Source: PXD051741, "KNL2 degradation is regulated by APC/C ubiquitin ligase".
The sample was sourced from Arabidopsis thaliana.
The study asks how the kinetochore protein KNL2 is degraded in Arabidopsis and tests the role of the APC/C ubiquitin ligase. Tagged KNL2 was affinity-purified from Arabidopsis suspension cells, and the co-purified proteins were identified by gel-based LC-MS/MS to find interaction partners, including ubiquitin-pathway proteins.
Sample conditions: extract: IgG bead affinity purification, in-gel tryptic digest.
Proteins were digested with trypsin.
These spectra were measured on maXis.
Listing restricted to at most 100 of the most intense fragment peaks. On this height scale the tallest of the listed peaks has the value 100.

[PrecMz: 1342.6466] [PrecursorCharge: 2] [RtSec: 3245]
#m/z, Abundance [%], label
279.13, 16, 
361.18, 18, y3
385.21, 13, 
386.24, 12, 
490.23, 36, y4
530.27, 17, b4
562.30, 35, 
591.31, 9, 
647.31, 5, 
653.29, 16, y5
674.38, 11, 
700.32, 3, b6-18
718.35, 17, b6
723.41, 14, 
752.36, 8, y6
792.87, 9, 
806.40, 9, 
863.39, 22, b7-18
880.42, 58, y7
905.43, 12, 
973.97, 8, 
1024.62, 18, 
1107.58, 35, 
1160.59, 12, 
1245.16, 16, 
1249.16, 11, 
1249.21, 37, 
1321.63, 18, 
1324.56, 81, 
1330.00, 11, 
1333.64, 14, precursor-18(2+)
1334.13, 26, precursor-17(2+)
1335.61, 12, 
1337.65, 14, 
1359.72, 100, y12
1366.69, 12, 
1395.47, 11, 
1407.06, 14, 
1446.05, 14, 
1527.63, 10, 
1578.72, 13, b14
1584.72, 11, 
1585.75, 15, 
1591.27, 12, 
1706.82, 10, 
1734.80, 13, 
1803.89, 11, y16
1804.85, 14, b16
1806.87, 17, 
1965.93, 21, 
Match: [Delta:H(2)C(2)]-EQVFSTYSDNQPGVLIQVYEGER (long shot)
Neutral mass: 2683.279 Da